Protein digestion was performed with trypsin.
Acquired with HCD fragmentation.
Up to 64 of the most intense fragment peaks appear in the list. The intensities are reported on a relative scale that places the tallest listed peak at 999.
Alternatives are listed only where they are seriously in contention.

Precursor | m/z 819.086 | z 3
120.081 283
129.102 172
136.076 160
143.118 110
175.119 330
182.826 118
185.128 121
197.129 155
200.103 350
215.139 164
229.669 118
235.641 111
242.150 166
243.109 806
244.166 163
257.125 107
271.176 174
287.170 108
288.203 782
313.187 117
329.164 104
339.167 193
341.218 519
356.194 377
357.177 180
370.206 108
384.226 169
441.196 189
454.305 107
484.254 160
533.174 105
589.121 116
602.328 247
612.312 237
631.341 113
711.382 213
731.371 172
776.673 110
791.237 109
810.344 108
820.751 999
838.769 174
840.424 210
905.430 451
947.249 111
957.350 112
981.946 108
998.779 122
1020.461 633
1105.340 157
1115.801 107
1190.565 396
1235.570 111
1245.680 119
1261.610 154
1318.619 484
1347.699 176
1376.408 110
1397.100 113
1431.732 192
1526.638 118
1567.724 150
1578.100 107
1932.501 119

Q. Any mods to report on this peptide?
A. Yes, this peptide carries carbamylation on the N-terminus.

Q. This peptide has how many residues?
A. It contains 23 residues.

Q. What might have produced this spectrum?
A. [+43.0058]-AQLQQVELALGAGLDSSEQADLR
Estimated probability: 99%

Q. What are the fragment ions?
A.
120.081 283 n/a
129.102 172 n/a
136.076 160 n/a
143.118 110 n/a
175.119 330 y_1+
182.826 118 n/a
185.128 121 internal-LA
197.129 155 n/a
200.103 350 internal-QA
215.139 164 n/a
229.669 118 n/a
235.641 111 n/a
242.150 166 internal-QL
243.109 806 b_2+
244.166 163 n/a
257.125 107 internal-QQ
271.176 174 y_2-NH3+
287.170 108 n/a
288.203 782 y_2+
313.187 117 internal-ALGA
329.164 104 n/a
339.167 193 b_3-NH3+
341.218 519 n/a
356.194 377 b_3+
357.177 180 y_6-H2O++
370.206 108 internal-QLQ
384.226 169 n/a
441.196 189 n/a
454.305 107 n/a
484.254 160 b_4+
533.174 105 n/a
589.121 116 n/a
602.328 247 y_5+
612.312 237 b_5+
631.341 113 n/a
711.382 213 b_6+
731.371 172 y_6+
776.673 110 n/a
791.237 109 n/a
810.344 108 n/a
820.751 999 n/a
838.769 174 n/a
840.424 210 b_7+
905.430 451 y_8+
947.249 111 n/a
957.350 112 n/a
981.946 108 n/a
998.779 122 n/a
1020.461 633 y_9+
1105.340 157 n/a
1115.801 107 n/a
1190.565 396 y_11+
1235.570 111 n/a
1245.680 119 n/a
1261.610 154 y_12+
1318.619 484 y_13+
1347.699 176 n/a
1376.408 110 n/a
1397.100 113 n/a
1431.732 192 y_14+
1526.638 118 n/a
1567.724 150 n/a
1578.100 107 n/a
1932.501 119 n/a

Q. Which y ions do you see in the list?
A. y1, y2, y5, y6, y8, y9, y11, y12, y13 and y14.

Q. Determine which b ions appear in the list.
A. b2, b3, b4, b5, b6 and b7.

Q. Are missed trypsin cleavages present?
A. None present.